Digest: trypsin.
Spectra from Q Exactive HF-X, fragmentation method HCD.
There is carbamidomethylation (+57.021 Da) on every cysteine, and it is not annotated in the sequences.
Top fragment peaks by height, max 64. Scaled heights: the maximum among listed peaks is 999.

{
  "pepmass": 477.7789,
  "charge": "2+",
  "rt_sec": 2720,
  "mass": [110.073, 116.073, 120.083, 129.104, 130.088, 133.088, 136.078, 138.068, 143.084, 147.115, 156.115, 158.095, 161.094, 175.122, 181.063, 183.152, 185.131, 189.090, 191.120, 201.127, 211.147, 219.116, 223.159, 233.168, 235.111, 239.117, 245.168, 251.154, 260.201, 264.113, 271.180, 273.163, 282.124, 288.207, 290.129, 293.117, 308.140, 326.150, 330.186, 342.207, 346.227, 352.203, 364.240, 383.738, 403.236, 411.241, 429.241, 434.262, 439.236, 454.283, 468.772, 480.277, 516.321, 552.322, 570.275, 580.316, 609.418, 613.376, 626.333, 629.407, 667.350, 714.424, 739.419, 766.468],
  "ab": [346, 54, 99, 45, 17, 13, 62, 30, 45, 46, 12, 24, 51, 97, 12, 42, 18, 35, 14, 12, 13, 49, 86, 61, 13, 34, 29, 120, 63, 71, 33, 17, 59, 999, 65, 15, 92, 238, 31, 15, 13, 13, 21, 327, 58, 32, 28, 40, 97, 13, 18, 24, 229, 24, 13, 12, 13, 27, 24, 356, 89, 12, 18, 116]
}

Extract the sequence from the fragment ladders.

The precursor has m/z 477.7789 and charge 2+, which gives a neutral mass of 953.543 Da.

y-ion ladder, read starting at the C-terminus, from H2O plus a proton (19.018):
y1 175.122: +156.104 = R
y2 288.207: +113.085 = L/I
y3 403.236: +115.029 = D
y4 516.321: +113.085 = L/I
y5 629.407: +113.086 = L/I
y6 766.468: +137.061 = H
Interval from the last y ion to the full peptide (MH+): 188.08 = maybe S + T; order not shown

b series, N-terminal residue first, counted from a proton (1.007):
b2 189.090: +188.083 = maybe S + T; order not shown
b3 326.150: +137.060 = H
b4 439.236: +113.086 = L/I
b5 552.322: +113.086 = L/I
b6 667.350: +115.028 = D
MH+ less water exceeds the last b ion by 269.19, corresponding to maybe L/I + R; order not shown

Result: (188.083 Da)HLLDLR, incomplete where a mass is shown. L stands for leucine or isoleucine, which have the same mass.

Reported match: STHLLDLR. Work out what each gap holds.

ST accounts for the 188.083 gap (calc. 188.080).
Total: 953.529 Da calculated, 953.543 Da from the precursor.

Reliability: secure
Fragment assignments: immonium H at 110.073 | y1-NH3 at 158.095 | a2 at 161.094 | y1 at 175.122 | b2 at 189.090 | internal HL-CO at 223.159 | internal TH at 239.117 | internal HL at 251.154 | y2-NH3 at 271.180 | y2 at 288.207 | b3-H2O at 308.140 | b3 at 326.150 | internal LLD at 342.207 | internal THL at 352.203 | internal HLL at 364.240 | y6++ at 383.738 | y3 at 403.236 | a4 at 411.241 | y7++ at 434.262 | b4 at 439.236 | precursor-H2O++ at 468.772 | y4 at 516.321 | b5 at 552.322 | y5 at 629.407 | b6 at 667.350 | y6 at 766.468